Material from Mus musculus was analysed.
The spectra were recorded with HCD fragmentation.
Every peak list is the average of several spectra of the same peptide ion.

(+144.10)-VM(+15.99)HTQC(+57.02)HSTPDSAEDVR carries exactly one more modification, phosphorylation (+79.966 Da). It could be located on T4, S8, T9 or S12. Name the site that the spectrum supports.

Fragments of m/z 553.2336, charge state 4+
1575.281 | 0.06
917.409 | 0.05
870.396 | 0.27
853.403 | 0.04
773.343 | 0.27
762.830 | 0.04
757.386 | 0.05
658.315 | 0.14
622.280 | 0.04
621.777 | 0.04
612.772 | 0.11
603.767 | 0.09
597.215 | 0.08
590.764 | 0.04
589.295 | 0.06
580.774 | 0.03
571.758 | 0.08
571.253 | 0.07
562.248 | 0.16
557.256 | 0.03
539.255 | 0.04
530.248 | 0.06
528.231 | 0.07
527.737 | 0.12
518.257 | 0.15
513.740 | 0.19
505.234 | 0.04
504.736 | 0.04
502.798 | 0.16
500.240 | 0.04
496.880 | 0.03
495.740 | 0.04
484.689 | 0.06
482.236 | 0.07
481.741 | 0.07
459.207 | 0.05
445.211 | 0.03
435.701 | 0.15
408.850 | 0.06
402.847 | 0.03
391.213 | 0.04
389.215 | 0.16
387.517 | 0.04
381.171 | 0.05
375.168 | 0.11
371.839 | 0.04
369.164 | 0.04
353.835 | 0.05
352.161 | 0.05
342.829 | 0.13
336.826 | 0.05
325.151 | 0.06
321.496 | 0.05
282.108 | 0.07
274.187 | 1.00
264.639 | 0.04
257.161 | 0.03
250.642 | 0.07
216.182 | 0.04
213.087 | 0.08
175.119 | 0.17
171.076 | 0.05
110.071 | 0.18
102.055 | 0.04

A modification at S12 accounts for y8^2+ at 484.689 and b9^2+ at 621.777, whereas one at T9 does not. S12 fits b8^3+ at 381.171, y8^2+ at 484.689 and b8^2+ at 571.253; the alternative, S8, fails to. ion(s): y8^2+ at 484.689, b7^2+ at 527.737 and b8^2+ at 571.253 | fits: S12 | does not fit: T4. The modification is assigned to S12: (+144.10)-VM(+15.99)HTQC(+57.02)HSTPDS(+79.97)AEDVR.

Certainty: 99%
Interpreted peaks:
m/z 175.119: y1
m/z 274.187: y2
m/z 389.215: y3
m/z 518.257: y4
m/z 589.295: y5
m/z 484.689: y8^2+
m/z 391.213: b2
m/z 264.639: b3^2+
m/z 917.409: b6
m/z 459.207: b6^2+
m/z 527.737: b7^2+
m/z 352.161: b7^3+
m/z 571.253: b8^2+
m/z 381.171: b8^3+
m/z 621.777: b9^2+
m/z 257.161: y2-NH3
m/z 500.240: y4-H2O
m/z 658.315: y6-H3PO4
m/z 773.343: y7-H3PO4
m/z 870.396: y8-H3PO4
m/z 435.701: y8-H3PO4^2+
m/z 853.403: b6-CH4SO
m/z 562.248: b8-H2O^2+
m/z 612.772: b9-H2O^2+
m/z 216.182: a1
m/z 213.087: int PD
m/z 102.055: imm E
m/z 110.071: imm H
m/z 528.231: b7^2+ 13C
m/z 571.758: b8^2+ 13C
m/z 622.280: b9^2+ 13C